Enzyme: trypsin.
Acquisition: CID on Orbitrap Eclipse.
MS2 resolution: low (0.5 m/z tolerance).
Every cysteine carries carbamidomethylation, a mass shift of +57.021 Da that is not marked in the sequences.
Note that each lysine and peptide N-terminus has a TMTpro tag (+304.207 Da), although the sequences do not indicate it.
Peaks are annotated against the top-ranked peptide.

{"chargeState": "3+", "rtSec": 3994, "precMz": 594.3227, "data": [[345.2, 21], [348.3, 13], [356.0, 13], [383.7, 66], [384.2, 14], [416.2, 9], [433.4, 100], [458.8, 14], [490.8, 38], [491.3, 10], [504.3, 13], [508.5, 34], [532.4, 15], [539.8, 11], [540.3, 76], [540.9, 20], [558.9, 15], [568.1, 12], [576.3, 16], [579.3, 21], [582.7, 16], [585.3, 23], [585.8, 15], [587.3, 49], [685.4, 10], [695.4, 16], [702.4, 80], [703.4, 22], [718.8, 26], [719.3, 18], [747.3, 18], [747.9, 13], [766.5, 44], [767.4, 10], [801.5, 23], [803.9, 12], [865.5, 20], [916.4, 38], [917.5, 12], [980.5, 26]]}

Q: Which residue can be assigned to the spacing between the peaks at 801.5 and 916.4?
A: The step is 114.9; aspartate (D) has residue mass 115.0 and matches it.

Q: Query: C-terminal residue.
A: R, that is, arginine.

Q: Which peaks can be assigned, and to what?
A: {"345.2": "y3 +GLR", "416.2": "y4 +A", "587.3": "y6 +GN", "702.4": "y7 +D", "801.5": "y8 +V", "916.4": "y9 +D", "458.8": "y9++", "508.5": "y10++ +V", "532.4": "b2 +VQ", "695.4": "b3 +Y", "766.5": "b4 +A", "383.7": "b4++", "865.5": "b5 +V", "433.4": "b5++", "980.5": "b6 +D", "490.8": "b6++", "540.3": "b7++ +V", "718.8": "b11++", "747.3": "b12++ +G", "803.9": "b13++ +L", "504.3": "a2", "703.4": "y7 M+1", "767.4": "b4 M+1", "917.5": "y9 M+1"}

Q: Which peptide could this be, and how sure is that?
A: VQYAVDVDGNAGLR [0.99]